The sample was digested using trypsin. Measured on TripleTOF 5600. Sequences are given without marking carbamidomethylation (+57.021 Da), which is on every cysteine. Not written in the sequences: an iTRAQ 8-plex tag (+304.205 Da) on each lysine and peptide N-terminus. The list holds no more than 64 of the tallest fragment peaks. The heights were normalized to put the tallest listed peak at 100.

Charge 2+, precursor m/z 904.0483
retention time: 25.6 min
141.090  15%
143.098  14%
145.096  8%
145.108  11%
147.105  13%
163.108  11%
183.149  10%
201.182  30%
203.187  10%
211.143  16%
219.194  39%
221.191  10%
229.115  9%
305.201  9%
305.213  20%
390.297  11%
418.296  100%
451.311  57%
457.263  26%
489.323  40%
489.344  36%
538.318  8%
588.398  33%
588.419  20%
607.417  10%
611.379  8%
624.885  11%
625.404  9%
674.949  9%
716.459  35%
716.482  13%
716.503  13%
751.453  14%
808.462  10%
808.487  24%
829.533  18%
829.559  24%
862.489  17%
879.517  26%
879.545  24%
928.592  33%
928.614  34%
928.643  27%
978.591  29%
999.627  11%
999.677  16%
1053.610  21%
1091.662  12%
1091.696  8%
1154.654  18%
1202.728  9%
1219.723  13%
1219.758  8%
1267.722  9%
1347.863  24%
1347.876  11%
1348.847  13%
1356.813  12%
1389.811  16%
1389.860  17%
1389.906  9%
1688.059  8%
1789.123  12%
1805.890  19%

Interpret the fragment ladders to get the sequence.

In neutral form, the 2+ precursor at m/z 904.0483 has a mass of 1806.082 Da.

y-ion series, C-terminus onward, starting at 19.018 (water plus a proton):
y1 451.311: +432.293 = K(+304.21)
y 607.417: +156.106 = a mass that would fit R, or G + V
y 751.453: +144.036 = a mass that would fit G + S
y 808.487: +57.034 = G
y 879.517: +71.030 = A
y 978.591: +99.074 = V
y 1091.662: +113.071 = L/I
y 1219.723: +128.061 = Q
From: last y ion; to: whole peptide (MH+); difference: 587.37 = an unread stretch

b series read N-terminus first; origin at a proton (1.007):
b1 418.296: +417.289 = L/I with the terminal +304.21
b2 489.344: +71.048 = A
b3 588.398: +99.054 = V
b4 716.459: +128.061 = Q
b5 829.533: +113.074 = L/I
b6 928.614: +99.081 = V
b 1356.813: +428.199 = an unread stretch
Delta (MH+ - H2O - last b): 432.27 = K(+304.21)

Reading, N- to C-terminus: LAVQLVAG(144.036 Da)(156.106 Da)K (unresolved stretches are given as masses). Mass does not tell L from I, so L stands for either.

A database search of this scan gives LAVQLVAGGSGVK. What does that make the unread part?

The gap of 144.036 is GS, calculated 144.053.
The gap of 156.106 is GV, calculated 156.090.
Total: 1806.119 Da calculated, 1806.082 Da from the precursor.

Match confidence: high, 99%
Fragment matches: 305.213 intact tag; 390.297 a1; 418.296 b1; 451.311 y1; 489.344 b2; 588.398 b3; 607.417 y3; 716.459 b4; 751.453 y5; 808.487 y6; 829.533 b5; 862.489 y7-17; 879.517 y7; 928.614 b6; 978.591 y8; 1091.662 y9; 1202.728 y10-17; 1219.723 y10; 1356.813 b12; 1389.860 y12